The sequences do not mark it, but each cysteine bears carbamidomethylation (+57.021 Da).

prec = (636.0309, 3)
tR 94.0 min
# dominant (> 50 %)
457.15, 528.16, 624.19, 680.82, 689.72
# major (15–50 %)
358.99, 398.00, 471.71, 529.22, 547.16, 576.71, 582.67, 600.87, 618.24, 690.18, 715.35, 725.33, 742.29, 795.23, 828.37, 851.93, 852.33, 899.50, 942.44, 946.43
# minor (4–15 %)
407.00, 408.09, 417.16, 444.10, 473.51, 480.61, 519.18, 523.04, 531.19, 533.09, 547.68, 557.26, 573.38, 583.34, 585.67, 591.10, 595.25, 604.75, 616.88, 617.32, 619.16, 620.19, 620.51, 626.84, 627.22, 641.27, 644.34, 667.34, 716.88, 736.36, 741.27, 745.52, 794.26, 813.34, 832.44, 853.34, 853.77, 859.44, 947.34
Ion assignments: 457.15 (y5) | 528.16 (y6 +A) | 641.27 (y7 +L) | 742.29 (y8 +T) | 813.34 (y9 +A) | 480.61 (y10 2+ +F) | 585.67 (y12 2+ +PI) | 736.36 (b7) | 417.16 (b8 2+ +P) | 946.43 (b9 +I) | 547.16 (b10 2+ +F) | 582.67 (b11 2+ +A) | 689.72 (b13 2+ +TL) | 725.33 (b14 2+ +A) | 851.93 (b17 2+ +PGV) | 859.44 (y17-H2O 2+) | 680.82 (b13-H2O 2+) | 624.19 (b12-H2O 2+ or y7-NH3) | 529.22 (y6 isotope) | 947.34 (b9 isotope)
What it could be:
1) GIVEHLSPIFATLAPGVGK, probability 0.99
Modified residues: none; Monoisotopic mass: 1905.0724 Da; Precursor error: -0.8 ppm; Bond coverage: 9 of 18; Measured neutral mass: 1905.071 Da; Residues the ladder does not order: G1-S7, P15-V17, G18-K19

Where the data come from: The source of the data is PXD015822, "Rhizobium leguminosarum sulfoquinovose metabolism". Sample origin: Rhizobium cf. leguminosarum. The protease used was trypsin. Tandem mass spectra were obtained on LTQ Orbitrap Elite by means of CID fragmentation. Low-resolution MS/MS; allow 0.5 m/z on fragment masses.